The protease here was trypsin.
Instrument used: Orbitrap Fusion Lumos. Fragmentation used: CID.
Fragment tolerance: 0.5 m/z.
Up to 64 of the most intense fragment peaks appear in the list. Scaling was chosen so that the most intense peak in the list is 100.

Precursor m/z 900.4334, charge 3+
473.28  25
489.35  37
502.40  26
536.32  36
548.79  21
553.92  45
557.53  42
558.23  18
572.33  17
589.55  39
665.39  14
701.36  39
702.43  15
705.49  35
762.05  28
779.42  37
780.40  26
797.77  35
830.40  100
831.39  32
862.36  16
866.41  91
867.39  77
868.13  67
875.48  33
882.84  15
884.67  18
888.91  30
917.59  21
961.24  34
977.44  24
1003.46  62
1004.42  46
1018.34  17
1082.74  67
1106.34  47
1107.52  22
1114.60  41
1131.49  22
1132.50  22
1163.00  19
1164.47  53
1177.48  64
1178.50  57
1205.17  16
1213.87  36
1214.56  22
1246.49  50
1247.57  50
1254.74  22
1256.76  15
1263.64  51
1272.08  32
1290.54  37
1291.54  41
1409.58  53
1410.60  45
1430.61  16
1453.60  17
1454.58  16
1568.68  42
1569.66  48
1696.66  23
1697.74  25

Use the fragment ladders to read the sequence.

The precursor has m/z 900.4334 and charge 3+, which gives a neutral mass of 2698.278 Da.

y ladder from the C-terminus, baseline water + proton = 19.018:
y? 536.32: +517.30 = perhaps C(+57.02) + K(+229.16) (order unknown)
y? 665.39: +129.07 = E
y? 779.42: +114.03 = N
y? 866.41: +86.99 = S
y? 1003.46: +137.05 = H
y? 1131.49: +128.03 = Q
y? 1246.49: +115.00 = D
y? 1409.58: +163.09 = Y
From: last y ion; to: whole peptide (MH+); difference: 1289.71 = a stretch of undetermined residues

b ions, from the N-terminus, starting at a proton (1.007):
b2 473.28: +472.27 = perhaps D + Q, or E + N, or G + W, or R + S, after taking off the terminal +229.16 (order unknown)
b3 572.33: +99.05 = V
b4 701.36: +129.03 = E
b5 830.40: +129.04 = E
b6 977.44: +147.04 = F
b7 1106.34: +128.90 = E
b8 1177.48: +71.14 = A
b9 1290.54: +113.06 = L/I
b10 1453.60: +163.06 = Y
b11 1568.68: +115.08 = D
b12 1696.66: +127.98 = Q

Combined: [gap 472.27]VEEFEALYDQHSNE[gap 517.30]. These steps give only the mass of each gap. Any L could be I.

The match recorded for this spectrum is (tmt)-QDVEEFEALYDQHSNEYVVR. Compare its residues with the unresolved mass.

Gap 472.27 -> (tmt)-QD (472.248)
Gap 517.30 -> YVVR (517.301)
Its calculated mass is 2698.271 Da, and the precursor gives 2698.278.

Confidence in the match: confident, 99%
Peak annotations:
536.32 → y4+
665.39 → y5+
779.42 → y6+
866.41 → y7+
1003.46 → y8+
1131.49 → y9+
1246.49 → y10+
1409.58 → y11+
705.49 → y11++
762.05 → y12++
797.77 → y13++
862.36 → y14++
473.28 → b2+
572.33 → b3+
701.36 → b4+
830.40 → b5+
977.44 → b6+
1106.34 → b7+
1177.48 → b8+
1290.54 → b9+
1453.60 → b10+
1568.68 → b11+
1696.66 → b12+
917.59 → b13++
961.24 → b14++
1018.34 → b15++
1082.74 → b16++
1164.47 → b17++
1213.87 → b18++
502.40 → y8++ or y12-H2O+++
1163.00 → y19-NH3++ or y19-H2O++
702.43 → b4+ iso1
831.39 → b5+ iso1
1004.42 → y8+ iso1
1107.52 → b7+ iso1
1178.50 → b8+ iso1
1247.57 → y10+ iso1
1410.60 → y11+ iso1
1454.58 → b10+ iso1
1569.66 → b11+ iso1
1697.74 → b12+ iso1